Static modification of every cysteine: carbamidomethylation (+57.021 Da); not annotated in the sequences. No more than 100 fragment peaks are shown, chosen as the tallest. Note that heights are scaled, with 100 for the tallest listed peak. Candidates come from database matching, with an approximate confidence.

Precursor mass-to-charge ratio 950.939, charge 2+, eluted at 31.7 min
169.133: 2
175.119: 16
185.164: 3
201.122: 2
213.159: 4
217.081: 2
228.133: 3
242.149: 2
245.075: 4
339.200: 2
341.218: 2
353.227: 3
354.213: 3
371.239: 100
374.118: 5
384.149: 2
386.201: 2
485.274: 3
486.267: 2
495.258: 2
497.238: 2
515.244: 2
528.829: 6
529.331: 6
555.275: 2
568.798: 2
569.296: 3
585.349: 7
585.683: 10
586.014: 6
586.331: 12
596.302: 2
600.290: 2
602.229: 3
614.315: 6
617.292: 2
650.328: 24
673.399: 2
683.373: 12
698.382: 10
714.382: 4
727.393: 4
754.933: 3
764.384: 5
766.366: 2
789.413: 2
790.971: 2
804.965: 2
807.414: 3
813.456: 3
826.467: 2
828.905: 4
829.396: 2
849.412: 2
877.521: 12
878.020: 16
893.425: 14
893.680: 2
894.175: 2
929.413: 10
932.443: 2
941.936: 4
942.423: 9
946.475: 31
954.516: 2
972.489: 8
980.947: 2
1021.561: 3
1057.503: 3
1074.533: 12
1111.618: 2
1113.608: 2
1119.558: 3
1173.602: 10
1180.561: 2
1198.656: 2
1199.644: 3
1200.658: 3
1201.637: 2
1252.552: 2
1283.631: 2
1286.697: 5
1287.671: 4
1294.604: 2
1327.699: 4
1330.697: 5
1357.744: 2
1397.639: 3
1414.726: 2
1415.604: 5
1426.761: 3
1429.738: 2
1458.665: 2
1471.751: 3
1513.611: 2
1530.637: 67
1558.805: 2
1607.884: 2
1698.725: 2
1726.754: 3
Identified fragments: 175.119 -> y1, 217.081 -> a2, 245.075 -> b2, 353.227 -> y3-H2O, 354.213 -> y3-NH3, 371.239 -> y3, 374.118 -> b3, 486.267 -> y4, 495.258 -> y8^2+, 568.798 -> y9^2+, 569.296 -> y9^2+ iso1, 602.229 -> b5, 650.328 -> y10^2+, 764.384 -> y12^2+, 828.905 -> y13^2+, 893.425 -> y14^2+, 941.936 -> prec-H2O^2+, 942.423 -> prec-NH3^2+, 972.489 -> y8-NH3, 1119.558 -> y9-NH3, 1252.552 -> b10, 1397.639 -> y11-NH3, 1415.604 -> b11, 1513.611 -> b12-NH3, 1530.637 -> b12, 1726.754 -> b14
Likeliest peptide: DEEIDYFPSRYDPVR
Chance of being right: 0.99
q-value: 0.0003; Observed mass: 1899.863 Da; Residues the ladder does not order: I4-D5, P8-R10, P13-V14

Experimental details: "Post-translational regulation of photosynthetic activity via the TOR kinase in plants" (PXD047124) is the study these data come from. The sample was taken from Nicotiana benthamiana. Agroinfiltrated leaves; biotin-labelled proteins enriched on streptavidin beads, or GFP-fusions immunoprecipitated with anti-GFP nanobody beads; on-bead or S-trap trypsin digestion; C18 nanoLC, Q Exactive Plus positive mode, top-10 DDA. The sample: material: leaf; treatment: vehicle (DMSO). Proteolysis: trypsin. Fragmentation = HCD.